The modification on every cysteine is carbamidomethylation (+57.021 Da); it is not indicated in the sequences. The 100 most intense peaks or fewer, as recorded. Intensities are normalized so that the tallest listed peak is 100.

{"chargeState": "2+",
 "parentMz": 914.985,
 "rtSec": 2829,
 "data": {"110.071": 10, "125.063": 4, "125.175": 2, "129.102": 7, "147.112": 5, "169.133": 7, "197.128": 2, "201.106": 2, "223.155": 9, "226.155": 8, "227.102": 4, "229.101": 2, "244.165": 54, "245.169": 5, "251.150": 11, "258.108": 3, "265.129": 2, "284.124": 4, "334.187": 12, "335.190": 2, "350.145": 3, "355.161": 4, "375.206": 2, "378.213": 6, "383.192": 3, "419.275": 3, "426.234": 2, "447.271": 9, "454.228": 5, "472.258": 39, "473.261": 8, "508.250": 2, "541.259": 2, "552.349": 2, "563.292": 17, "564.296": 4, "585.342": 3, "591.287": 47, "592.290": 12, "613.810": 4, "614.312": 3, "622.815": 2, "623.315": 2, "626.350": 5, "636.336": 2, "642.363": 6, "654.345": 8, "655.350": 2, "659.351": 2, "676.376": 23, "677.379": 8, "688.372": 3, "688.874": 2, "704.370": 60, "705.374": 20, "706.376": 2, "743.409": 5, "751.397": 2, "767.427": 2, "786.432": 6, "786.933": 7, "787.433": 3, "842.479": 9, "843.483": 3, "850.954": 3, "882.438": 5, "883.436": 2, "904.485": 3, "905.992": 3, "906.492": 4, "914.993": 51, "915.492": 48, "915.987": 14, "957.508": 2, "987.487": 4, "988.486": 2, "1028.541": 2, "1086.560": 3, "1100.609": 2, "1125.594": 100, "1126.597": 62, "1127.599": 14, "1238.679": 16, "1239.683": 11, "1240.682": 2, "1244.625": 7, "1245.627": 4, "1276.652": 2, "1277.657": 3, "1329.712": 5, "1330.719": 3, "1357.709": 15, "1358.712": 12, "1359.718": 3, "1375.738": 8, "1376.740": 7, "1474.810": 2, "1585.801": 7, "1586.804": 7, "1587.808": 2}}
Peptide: AGEPVHIPADVTGLPMPK (99%)
Mods: none | Formula: C82H133N21O24S | Calculated monoisotopic mass: 1827.9553 Da | Share of listed intensity explained: 81% | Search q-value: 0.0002 | From protein: Titin (TTN, Q8WZ42) | Location: 16339-16356 | Organism: Homo sapiens | Observed mass: 1827.955 Da | Order taken from the database: A1-G2
Annotation:
* 147.112 = y1
* 244.165 = y2
* 375.206 = y3
* 472.258 = y4
* 585.342 = y5
* 642.363 = y6
* 743.409 = y7
* 842.479 = y8
* 957.508 = y9
* 1028.541 = y10
* 1125.594 = y11
* 1238.679 = y12
* 1375.738 = y13
* 688.372 = y13²⁺
* 1474.810 = y14
* 786.432 = y15²⁺
* 850.954 = y16²⁺
* 258.108 = b3
* 355.161 = b4
* 454.228 = b5
* 591.287 = b6
* 704.370 = b7
* 987.487 = b10
* 1086.560 = b11
* 1244.625 = b13
* 622.815 = b13²⁺
* 1357.709 = b14
* 1585.801 = b16
* 129.102 = y1-H2O
* 226.155 = y2-H2O
* 613.810 = b13-H2O²⁺
* 426.234 = a5
* 563.292 = a6
* 676.376 = a7
* 1329.712 = a14
* 169.133 = PV-CO internal
* 197.128 = PV internal
* 201.106 = PM-CO internal
* 223.155 = HI-CO internal
* 227.102 = EP internal
* 229.101 = PM internal
* 251.150 = HI internal
* 284.124 = GEP internal
* 334.187 = PVH internal
* 383.192 = GEPV internal
* 447.271 = PVHI internal
* 541.259 = PADVTG internal
* 110.071 = H immonium
* 245.169 = y2 iso1
* 335.190 = PVH internal iso1
* 473.261 = y4 iso1
* 564.296 = a6 iso1
* 592.290 = b6 iso1
* 614.312 = b13-H2O²⁺ iso1
* 623.315 = b13²⁺ iso1
* 677.379 = a7 iso1
* 688.874 = y13²⁺ iso1
* 705.374 = b7 iso1
* 706.376 = b7 iso2
* 786.933 = y15²⁺ iso1
* 787.433 = y15²⁺ iso2
* 843.483 = y8 iso1
* 988.486 = b10 iso1
* 1126.597 = y11 iso1
* 1127.599 = y11 iso2
* 1239.683 = y12 iso1
* 1240.682 = y12 iso2
* 1245.627 = b13 iso1
* 1330.719 = a14 iso1
* 1358.712 = b14 iso1
* 1359.718 = b14 iso2
* 1376.740 = y13 iso1
* 1586.804 = b16 iso1
* 1587.808 = b16 iso2

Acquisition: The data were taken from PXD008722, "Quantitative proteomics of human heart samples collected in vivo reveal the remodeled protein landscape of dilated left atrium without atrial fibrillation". Species sampled: Homo sapiens. Sample details: material: right atrium biopsy; clinical group: mitral valve regurgitation; fraction: 8. For digestion, trypsin was used. Mass spectrometer: Q Exactive. Fragmentation method: HCD.